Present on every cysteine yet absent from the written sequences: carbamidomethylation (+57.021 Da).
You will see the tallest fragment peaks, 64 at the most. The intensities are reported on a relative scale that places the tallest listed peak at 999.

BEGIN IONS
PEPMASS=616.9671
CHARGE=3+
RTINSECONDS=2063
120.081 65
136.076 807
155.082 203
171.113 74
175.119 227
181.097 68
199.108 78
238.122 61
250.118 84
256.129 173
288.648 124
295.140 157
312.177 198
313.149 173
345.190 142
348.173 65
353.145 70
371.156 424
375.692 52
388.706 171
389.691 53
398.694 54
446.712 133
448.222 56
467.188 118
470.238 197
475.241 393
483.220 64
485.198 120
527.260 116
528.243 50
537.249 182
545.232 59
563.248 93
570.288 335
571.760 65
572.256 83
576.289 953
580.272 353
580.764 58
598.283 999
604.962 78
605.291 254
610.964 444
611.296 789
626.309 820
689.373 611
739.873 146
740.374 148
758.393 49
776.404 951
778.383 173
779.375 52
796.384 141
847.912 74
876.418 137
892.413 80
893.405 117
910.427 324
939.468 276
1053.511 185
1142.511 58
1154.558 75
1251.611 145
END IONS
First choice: PGTDGGLPTNYSLTYHR
Assignment confidence: secure
Mass error: -0.4 ppm
Matched intensity: 88%
Measured neutral mass: 1847.879 Da
Residues whose order the peaks leave open: none
Fragment annotation:
175.119	y_1 +R
312.177	y_2 +H
475.241	y_3 +Y
238.122	y_3(2+)
576.289	y_4 +T
288.648	y_4(2+)
689.373	y_5 +L
345.190	y_5(2+)
776.404	y_6 +S
388.706	y_6(2+)
939.468	y_7 +Y
470.238	y_7(2+)
1053.511	y_8 +N
527.260	y_8(2+)
1154.558	y_9 +T
1251.611	y_10 +P
626.309	y_10(2+)
739.873	y_13(2+) +GGL
847.912	y_15(2+) +TD
876.418	y_16(2+) +G
155.082	b_2 +PG
256.129	b_3 +T
371.156	b_4 +D
485.198	b_6 +GG
598.283	b_7 +L
796.384	b_9 +PT
910.427	b_10 +N
758.393	y_6-H2O
353.145	b_4-H2O
467.188	b_6-H2O
580.272	b_7-H2O
892.413	b_10-H2O
893.405	b_10-NH3
1142.511	b_12-H2O
570.288	a_7
610.964	p-H2O(3+)
611.296	p-NH3(3+)
171.113	int GL
181.097	int PT-H2O
199.108	int PT
295.140	int PTN-H2O
313.149	int PTN
563.248	int PTNYS
136.076	imm. Y
740.374	y_13(2+)+i

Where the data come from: MS/MS fragmentation: HCD. Origin: chemical peptide synthesis.